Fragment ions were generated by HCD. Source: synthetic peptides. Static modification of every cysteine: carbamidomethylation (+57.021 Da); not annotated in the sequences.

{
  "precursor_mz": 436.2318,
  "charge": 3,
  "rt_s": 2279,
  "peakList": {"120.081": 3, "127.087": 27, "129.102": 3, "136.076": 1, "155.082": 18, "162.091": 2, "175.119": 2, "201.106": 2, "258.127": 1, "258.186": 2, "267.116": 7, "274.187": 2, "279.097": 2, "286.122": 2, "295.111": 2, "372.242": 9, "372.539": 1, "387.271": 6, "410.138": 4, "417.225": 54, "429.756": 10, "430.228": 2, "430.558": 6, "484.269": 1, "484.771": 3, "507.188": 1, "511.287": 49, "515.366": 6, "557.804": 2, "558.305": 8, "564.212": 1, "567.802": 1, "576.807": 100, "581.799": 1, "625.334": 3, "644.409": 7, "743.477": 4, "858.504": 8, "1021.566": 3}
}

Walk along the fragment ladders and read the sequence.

In neutral form, the 3+ precursor at m/z 436.2318 has a mass of 1305.674 Da.

y ions: C-terminus first, starting mass water plus a proton (19.018):
y1 175.119: +156.101 = R
y2 274.187: +99.068 = V
y3 387.271: +113.084 = L/I
y4 515.366: +128.095 = K
y5 644.409: +129.043 = E
y6 743.477: +99.068 = V
y7 858.504: +115.027 = D
y8 1021.566: +163.062 = Y
Last y ion to MH+: 285.11 = a gap (residues unknown)

The b series goes from the N-terminus, and its starting value is a proton (1.007):
b2 155.082: +154.075 = possibly G + P (order not shown)
b3 286.122: +131.040 = M
b5 564.212: +278.090 = possibly D + Y, or F + M, or M + M(+15.99) (order not shown)

Result: [154.075]MYDVEKLVR, incomplete where a mass is shown. Leu and Ile weigh the same, so both are written L.

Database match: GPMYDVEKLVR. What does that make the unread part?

GP weighs 154.074, for the gap of 154.075.
Peptide mass: 1305.675 Da (calculated).

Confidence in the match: 0.99
Explained peaks: y1+ 175.119, y2+ 274.187, y3+ 387.271, y4+ 515.366, y4++ 258.186, y5+ 644.409, y6+ 743.477, y6++ 372.242, y7+ 858.504, y7++ 429.756, y8+ 1021.566, y8++ 511.287, y9++ 576.807, y10++ 625.334, y10+++ 417.225, b2+ 155.082, b3+ 286.122, b5+ 564.212, y9-H2O++ 567.802, a2+ 127.087, a3+ 258.127, parent-H2O+++ 430.228, parent-NH3+++ 430.558, MY-CO internal 267.116, YD internal 279.097, MY internal 295.111, MYD internal 410.138, PMYD internal 507.188, imm Y 136.076